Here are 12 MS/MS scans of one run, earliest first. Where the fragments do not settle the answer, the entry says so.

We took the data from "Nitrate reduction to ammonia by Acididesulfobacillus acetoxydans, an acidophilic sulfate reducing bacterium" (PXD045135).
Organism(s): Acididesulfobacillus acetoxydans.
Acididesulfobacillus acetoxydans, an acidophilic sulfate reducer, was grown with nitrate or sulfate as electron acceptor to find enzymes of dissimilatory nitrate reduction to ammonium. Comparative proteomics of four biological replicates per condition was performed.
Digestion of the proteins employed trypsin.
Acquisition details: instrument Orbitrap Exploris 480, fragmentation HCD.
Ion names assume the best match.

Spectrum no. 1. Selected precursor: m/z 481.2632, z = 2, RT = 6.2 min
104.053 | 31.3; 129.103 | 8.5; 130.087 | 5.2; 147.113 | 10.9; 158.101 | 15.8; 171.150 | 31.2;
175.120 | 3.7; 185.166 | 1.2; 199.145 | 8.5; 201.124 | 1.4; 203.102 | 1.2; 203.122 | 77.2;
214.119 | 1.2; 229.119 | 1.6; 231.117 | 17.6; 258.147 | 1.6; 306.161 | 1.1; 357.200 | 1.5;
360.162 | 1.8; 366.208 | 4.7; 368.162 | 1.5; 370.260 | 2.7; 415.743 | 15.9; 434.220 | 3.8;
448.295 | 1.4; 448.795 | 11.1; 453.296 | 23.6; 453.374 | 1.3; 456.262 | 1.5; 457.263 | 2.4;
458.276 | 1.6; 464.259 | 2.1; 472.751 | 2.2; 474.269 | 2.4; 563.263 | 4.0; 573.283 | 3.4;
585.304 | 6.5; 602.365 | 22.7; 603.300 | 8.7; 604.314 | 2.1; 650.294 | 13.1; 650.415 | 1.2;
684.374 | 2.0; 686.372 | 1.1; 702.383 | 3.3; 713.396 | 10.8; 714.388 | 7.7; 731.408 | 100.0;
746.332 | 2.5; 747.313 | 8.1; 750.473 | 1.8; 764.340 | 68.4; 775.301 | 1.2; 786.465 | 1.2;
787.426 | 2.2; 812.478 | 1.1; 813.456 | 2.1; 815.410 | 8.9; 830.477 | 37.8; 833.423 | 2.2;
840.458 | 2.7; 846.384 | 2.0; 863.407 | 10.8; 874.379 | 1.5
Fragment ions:
104.053 imm. M
129.103 y_1-H2O
130.087 y_1-NH3
147.113 y_1
201.124 int VE-CO
203.122 a_2
229.119 int VE
231.117 b_2
258.147 y_2-H2O
357.200 y_6-H2O²⁺
360.162 b_3
366.208 y_6²⁺
415.743 y_7²⁺
456.262 int EGRI
472.751 prec-NH3²⁺
573.283 b_5
602.365 y_5
686.372 b_6
713.396 y_6-H2O
714.388 y_6-NH3
731.408 y_6
813.456 y_7-NH3
815.410 b_7
830.477 y_7
Peptide candidates:
* MVEGRIEK	near certain
Error: +5.8 ppm
Likely co-fragmented peptide: VVNSEQMR (2+, m/z 481.74): y_1 175.120, b_2 199.145, y_2 306.161, y_3 434.220, y_4 563.263, y_5 650.294, y_6 764.340, y_7 863.407

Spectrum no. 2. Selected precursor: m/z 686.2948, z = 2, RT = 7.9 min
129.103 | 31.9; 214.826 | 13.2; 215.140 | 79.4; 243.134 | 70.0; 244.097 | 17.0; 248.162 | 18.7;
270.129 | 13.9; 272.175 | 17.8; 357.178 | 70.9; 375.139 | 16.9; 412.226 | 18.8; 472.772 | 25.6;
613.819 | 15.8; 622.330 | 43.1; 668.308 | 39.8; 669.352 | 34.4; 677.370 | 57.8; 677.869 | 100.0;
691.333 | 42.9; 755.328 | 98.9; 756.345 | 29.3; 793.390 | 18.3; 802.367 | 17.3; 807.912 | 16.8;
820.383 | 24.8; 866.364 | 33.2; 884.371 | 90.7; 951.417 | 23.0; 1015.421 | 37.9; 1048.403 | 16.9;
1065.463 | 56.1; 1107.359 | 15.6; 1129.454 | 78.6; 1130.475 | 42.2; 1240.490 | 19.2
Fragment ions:
129.103 y_1-H2O
215.140 a_2
243.134 b_2
248.162 y_2
357.178 b_3
691.333 y_7-CH4SO
755.328 y_7
866.364 y_8-H2O
884.371 y_8
951.417 y_9-CH4SO
1015.421 y_9
1065.463 y_10-CH4SO
1129.454 y_10
1240.490 y_11-H2O
Peptide candidates:
* IENMESGTM(ox)DTK	very likely
Error: +4.1 ppm

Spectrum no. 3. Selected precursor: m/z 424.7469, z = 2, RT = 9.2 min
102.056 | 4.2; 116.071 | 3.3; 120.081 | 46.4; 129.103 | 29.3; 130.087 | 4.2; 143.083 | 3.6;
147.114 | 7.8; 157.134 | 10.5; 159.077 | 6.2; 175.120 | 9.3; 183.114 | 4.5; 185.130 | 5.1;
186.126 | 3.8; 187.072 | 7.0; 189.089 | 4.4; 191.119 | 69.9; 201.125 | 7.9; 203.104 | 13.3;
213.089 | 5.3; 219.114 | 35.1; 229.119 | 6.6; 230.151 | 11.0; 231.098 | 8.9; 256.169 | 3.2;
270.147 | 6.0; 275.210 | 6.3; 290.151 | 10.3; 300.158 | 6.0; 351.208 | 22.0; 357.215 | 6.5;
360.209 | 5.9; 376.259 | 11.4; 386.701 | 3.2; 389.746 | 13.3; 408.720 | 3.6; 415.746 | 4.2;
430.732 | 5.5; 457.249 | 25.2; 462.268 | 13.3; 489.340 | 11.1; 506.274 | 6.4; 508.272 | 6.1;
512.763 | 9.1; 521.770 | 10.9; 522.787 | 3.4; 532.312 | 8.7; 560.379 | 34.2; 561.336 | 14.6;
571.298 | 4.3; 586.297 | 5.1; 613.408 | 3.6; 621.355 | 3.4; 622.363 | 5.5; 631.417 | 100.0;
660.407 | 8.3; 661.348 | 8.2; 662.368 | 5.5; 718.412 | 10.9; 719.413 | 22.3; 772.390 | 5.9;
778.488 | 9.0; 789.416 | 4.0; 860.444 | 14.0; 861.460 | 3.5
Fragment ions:
175.120 y_1
189.089 b_2
270.147 b_3-H2O
415.746 prec-H2O²⁺
462.268 y_4
561.336 y_5
660.407 y_6
Peptide candidates:
* STVVLSSR	very likely
Error: +3.4 ppm
Likely co-fragmented peptide: AFAALTKK (2+, m/z 425.27): y_1 147.114, b_2 219.114, y_2 275.210, b_3 290.151, y_3 376.259, y_4 489.340, y_5 560.379, y_6 631.417, y_7 778.488

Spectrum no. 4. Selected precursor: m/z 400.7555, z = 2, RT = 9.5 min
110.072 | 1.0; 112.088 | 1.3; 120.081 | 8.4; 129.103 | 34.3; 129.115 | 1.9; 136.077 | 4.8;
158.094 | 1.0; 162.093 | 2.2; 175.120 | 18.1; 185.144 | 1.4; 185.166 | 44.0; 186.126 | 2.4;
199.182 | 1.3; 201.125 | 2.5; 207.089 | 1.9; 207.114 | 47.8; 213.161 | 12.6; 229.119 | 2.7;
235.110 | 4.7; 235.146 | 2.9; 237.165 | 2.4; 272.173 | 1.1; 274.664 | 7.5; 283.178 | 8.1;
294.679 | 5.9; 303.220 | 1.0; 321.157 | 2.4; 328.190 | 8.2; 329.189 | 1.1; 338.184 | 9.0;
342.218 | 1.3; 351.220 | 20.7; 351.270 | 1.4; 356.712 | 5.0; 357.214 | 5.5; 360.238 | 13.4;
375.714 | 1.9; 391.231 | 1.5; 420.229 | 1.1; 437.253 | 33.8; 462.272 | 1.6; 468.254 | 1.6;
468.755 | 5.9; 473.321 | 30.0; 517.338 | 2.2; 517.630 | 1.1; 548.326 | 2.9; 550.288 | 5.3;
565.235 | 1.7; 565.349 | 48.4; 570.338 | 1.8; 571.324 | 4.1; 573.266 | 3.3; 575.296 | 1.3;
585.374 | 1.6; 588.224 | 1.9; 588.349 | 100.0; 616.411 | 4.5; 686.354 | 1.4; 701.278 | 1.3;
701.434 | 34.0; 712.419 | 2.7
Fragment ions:
112.088 imm. R-NH3
129.115 imm. R
158.094 y_1-NH3
175.120 y_1
185.166 a_2
186.126 int GK
201.125 int LD-CO
213.161 b_2
229.119 int LD
237.165 y_4²⁺
294.679 y_5²⁺
328.190 b_3
342.218 y_6-H2O²⁺
351.220 y_6²⁺
360.238 y_3
473.321 y_4
570.338 y_5-H2O
571.324 y_5-NH3
588.349 y_5
701.434 y_6
Peptide candidates:
* VLDLGKR	near certain
Error: +6.1 ppm

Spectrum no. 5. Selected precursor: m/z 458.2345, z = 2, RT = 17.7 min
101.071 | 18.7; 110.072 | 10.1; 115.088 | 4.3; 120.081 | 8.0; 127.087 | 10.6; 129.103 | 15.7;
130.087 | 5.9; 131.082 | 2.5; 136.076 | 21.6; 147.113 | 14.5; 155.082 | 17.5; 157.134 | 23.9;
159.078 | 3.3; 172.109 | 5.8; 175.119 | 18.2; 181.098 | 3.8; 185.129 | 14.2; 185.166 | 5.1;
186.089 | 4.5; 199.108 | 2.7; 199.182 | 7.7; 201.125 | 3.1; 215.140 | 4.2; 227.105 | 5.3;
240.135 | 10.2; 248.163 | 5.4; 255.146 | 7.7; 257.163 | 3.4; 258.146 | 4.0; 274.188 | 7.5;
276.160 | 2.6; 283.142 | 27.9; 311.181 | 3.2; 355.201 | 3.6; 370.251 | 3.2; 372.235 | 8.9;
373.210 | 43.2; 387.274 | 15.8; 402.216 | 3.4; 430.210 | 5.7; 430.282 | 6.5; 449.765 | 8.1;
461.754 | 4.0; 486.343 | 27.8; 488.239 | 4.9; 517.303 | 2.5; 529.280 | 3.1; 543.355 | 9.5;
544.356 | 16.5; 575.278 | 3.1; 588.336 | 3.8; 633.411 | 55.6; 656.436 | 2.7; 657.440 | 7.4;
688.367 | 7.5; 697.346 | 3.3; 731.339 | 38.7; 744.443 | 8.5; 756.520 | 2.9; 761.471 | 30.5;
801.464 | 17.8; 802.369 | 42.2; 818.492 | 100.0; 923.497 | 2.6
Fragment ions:
129.103 y_1-H2O
130.087 y_1-NH3
147.113 y_1
157.134 a_2
185.129 b_2
258.146 y_2-H2O
276.160 y_2
355.201 y_3-H2O
373.210 y_3
488.239 y_4
731.339 y_6
Peptide candidates:
* IAGWDPEK	near certain
Error: +5.1 ppm

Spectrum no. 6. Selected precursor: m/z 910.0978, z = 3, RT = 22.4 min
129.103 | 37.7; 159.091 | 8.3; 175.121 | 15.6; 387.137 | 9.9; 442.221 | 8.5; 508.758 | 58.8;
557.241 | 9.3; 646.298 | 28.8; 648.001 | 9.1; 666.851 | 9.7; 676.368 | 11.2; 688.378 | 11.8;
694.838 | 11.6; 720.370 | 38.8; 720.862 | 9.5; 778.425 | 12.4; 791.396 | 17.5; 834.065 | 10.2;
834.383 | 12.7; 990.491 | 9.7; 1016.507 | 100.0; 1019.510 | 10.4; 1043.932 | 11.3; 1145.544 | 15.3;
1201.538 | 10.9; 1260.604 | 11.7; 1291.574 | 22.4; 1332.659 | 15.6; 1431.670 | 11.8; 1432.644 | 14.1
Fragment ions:
159.091 imm. W
175.121 y_1
508.758 y_9²⁺
676.368 y_6
791.396 y_7
834.065 y_22³⁺
1016.507 y_9
1145.544 y_10
Peptide candidates:
* VEKPNVMQGWQGNDEPQDSETAIR	toss-up

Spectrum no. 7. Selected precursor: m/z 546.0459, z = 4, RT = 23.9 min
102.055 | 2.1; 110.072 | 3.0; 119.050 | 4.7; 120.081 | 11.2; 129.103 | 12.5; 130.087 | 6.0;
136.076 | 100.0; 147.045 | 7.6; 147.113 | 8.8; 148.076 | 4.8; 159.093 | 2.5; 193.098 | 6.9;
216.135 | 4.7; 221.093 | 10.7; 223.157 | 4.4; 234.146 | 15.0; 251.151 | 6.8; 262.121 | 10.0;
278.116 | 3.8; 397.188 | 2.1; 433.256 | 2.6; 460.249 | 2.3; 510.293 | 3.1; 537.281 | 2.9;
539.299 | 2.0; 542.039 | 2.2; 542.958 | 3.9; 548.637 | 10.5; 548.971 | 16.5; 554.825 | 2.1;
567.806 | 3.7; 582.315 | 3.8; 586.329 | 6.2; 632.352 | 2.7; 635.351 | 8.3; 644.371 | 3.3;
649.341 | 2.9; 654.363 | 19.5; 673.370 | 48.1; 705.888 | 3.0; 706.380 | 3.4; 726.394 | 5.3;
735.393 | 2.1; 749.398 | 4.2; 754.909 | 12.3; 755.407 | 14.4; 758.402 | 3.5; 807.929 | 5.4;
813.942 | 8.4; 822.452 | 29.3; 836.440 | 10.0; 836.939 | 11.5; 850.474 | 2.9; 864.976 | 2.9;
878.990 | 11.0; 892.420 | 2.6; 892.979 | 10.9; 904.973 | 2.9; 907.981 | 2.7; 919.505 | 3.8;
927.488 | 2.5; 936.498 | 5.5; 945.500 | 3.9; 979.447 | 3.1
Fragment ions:
120.081 imm. F
129.103 y_1-H2O
130.087 y_1-NH3
136.076 imm. Y
147.113 y_1
193.098 a_2
216.135 y_2-H2O
221.093 b_2
234.146 y_2
262.121 int GGF
278.116 b_3
510.293 y_4
548.637 y_15³⁺
548.971 y_15³⁺ 13C
586.329 y_16³⁺
635.351 y_17³⁺
654.363 y_18³⁺
673.370 y_19³⁺
726.394 b_14-H2O²⁺
813.942 y_15-NH3²⁺
822.452 y_15²⁺
836.440 b_16²⁺
836.939 b_16²⁺ 13C
878.990 y_16²⁺
Peptide candidates:
* YGGFIPGLRPGRPTSDYISK	very likely
Error: +7.6 ppm

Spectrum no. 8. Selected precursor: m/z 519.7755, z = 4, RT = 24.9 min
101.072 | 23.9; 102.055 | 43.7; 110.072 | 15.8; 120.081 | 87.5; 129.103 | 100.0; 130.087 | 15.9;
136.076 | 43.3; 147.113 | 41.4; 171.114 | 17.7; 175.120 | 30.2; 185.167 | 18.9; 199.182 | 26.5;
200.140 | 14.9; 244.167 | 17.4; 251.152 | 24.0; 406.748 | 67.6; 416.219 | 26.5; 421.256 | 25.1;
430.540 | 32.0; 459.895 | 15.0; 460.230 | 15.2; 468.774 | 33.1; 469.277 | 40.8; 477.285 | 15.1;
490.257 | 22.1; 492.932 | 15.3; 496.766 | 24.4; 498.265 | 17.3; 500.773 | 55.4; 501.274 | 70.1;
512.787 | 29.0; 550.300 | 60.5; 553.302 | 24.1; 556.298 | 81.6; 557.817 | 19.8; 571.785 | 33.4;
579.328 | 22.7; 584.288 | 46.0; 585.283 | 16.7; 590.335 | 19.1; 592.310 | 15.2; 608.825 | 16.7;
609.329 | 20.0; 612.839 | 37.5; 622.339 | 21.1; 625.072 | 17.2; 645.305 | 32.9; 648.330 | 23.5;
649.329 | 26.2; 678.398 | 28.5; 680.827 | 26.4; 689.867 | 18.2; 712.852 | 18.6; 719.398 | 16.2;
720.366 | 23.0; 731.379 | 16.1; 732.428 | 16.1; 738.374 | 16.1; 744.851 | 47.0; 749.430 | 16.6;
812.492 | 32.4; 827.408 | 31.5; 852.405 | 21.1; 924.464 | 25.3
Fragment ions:
102.055 imm. E
110.072 imm. H
120.081 imm. F
129.103 y_1-H2O
130.087 y_1-NH3
136.076 imm. Y
147.113 y_1
200.140 y_2-H2O
251.152 b_2
498.265 y_13³⁺
512.787 y_8²⁺
556.298 y_9²⁺
584.288 b_5
592.310 y_5
612.839 y_10²⁺
689.867 y_12-NH3²⁺
731.379 y_6-NH3
738.374 y_13-NH3²⁺
852.405 b_8
Peptide candidates:
* IHFGEPGNLSYLRPNYAK	very likely
Error: +6.8 ppm
Likely co-fragmented peptide: PIRPDERDYM(ox)AQINEAKEFVR (5+, m/z 519.47): y_1 175.120, y_3 421.256, y_4 550.300, b_5 579.328, y_5 678.398, y_6 749.430

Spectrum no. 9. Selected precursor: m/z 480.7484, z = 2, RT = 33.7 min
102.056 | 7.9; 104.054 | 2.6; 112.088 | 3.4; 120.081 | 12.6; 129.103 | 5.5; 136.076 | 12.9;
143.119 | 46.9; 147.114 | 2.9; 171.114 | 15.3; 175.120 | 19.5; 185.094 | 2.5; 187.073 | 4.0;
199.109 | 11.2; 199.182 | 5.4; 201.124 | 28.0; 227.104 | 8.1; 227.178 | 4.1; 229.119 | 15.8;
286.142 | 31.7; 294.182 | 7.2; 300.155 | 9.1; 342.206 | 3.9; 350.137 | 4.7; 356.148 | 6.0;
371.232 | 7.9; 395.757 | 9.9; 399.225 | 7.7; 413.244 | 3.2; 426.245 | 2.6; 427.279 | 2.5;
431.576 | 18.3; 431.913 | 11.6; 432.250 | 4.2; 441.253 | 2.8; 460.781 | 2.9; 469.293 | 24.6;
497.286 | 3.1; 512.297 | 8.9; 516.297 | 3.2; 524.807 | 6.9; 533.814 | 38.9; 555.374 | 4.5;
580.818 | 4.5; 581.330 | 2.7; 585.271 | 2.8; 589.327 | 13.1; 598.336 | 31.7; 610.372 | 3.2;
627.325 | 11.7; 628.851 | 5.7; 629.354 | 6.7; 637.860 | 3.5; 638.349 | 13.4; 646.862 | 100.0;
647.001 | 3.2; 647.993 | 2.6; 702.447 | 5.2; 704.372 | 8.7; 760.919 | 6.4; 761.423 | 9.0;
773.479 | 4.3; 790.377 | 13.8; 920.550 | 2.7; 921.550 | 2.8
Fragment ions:
120.081 imm. F
129.103 y_1-H2O
136.076 imm. Y
143.119 a_2
147.114 y_1
171.114 b_2
294.182 y_2
441.253 y_3
512.297 y_4
627.325 y_5
790.377 y_6
Peptide candidates:
* GLYDAFFK	near certain
Error: +7.3 ppm

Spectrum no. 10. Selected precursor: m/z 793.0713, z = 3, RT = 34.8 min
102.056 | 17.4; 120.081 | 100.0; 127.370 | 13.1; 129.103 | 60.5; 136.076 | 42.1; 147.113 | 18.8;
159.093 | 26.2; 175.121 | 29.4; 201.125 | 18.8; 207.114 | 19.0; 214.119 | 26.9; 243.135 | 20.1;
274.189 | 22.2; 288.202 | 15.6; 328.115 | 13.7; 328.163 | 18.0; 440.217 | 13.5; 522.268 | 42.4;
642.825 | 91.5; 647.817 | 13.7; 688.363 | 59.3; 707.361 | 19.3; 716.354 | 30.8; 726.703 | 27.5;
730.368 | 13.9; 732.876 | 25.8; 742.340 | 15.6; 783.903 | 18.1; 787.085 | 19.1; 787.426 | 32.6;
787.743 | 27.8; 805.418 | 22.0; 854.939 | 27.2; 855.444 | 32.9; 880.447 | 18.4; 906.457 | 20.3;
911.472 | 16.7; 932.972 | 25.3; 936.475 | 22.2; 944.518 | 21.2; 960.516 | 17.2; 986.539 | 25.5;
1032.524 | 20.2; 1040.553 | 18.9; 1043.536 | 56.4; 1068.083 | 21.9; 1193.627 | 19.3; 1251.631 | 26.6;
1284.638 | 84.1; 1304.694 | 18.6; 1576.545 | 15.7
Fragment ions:
102.056 imm. E
120.081 imm. F
159.093 imm. W
175.121 y_1
207.114 a_2
274.189 y_2
328.163 int NVN
522.268 y_9²⁺
642.825 y_12²⁺
707.361 y_13-H2O²⁺
716.354 y_13²⁺
936.475 y_17²⁺
1043.536 y_9
1284.638 y_12
Peptide candidates:
* FSTGLLNVNFPGSPGDEWKGVR	very likely
Error: +2.4 ppm

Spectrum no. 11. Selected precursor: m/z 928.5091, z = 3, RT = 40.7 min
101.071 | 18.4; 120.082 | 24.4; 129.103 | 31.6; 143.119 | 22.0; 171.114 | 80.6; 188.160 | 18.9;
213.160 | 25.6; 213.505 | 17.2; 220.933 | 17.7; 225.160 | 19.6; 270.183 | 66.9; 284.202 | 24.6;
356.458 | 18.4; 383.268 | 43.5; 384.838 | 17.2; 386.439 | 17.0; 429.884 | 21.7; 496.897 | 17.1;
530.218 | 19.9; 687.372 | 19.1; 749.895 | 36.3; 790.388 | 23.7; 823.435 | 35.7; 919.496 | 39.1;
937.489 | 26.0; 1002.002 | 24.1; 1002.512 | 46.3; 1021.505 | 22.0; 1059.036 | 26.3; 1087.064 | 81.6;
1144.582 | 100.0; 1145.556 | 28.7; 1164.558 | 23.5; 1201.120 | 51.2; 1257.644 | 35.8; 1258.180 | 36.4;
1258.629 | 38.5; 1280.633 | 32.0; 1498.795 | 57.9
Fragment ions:
101.071 imm. Q
120.082 imm. F
129.103 y_1-H2O
143.119 a_2
171.114 b_2
213.160 int VL
270.183 b_3
383.268 b_4
749.895 y_14²⁺
823.435 y_15²⁺
937.489 y_17²⁺
1002.002 y_18²⁺
1002.512 y_18²⁺ 13C
1087.064 y_20²⁺
1144.582 y_21²⁺
1201.120 y_22²⁺
1257.644 y_23²⁺
1498.795 y_14
Peptide candidates:
* VAVLIDGLEDIFPDAKTDVAQQNALK	very likely
Error: +10.8 ppm

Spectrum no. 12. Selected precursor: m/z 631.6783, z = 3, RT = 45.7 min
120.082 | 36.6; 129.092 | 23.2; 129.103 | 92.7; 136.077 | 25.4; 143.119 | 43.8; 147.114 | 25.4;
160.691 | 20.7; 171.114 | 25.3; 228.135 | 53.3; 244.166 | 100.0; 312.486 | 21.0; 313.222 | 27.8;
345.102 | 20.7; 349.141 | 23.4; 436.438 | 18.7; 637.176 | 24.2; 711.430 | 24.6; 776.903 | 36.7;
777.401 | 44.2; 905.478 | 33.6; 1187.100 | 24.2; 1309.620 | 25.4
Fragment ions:
120.082 imm. F
129.103 y_1-H2O
136.077 imm. Y
143.119 a_2
147.114 y_1
171.114 b_2
228.135 b_3
244.166 y_2
776.903 y_13²⁺
777.401 y_13²⁺ 13C
905.478 y_8
Peptide candidates:
* LGGILEIYEKFVGDDPK	very likely
Error: +10.5 ppm